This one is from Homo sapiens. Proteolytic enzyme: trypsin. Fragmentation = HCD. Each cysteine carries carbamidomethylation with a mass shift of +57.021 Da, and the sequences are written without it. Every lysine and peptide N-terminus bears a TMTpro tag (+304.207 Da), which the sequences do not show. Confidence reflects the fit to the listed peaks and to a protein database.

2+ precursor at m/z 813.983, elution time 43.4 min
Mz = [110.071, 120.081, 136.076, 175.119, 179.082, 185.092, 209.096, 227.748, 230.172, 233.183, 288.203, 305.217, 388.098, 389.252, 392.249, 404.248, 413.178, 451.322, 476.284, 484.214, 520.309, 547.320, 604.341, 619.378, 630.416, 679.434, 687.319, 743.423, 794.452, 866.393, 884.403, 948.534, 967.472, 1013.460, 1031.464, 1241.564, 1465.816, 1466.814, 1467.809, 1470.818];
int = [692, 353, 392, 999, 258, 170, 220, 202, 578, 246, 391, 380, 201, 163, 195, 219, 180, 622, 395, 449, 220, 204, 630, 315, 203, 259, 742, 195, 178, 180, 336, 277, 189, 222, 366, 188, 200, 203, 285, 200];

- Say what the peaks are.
  y1 +K at 451.32 | y3 +VE at 679.43 | y4 +D at 794.45 | b1 +S at 392.25 | b2 +Q at 520.31 | b3 +V at 619.38 | b6 +TLD at 948.53 | whole tag at 305.22

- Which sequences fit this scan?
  {"SQVTLDVEK": "99%"}

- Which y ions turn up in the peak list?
  y1, y3 and y4.

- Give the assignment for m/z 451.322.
  The peak at m/z 451.322 is assigned to y1, which represents the last residue (K), charge 1+.

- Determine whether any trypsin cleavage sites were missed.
  No missed sites.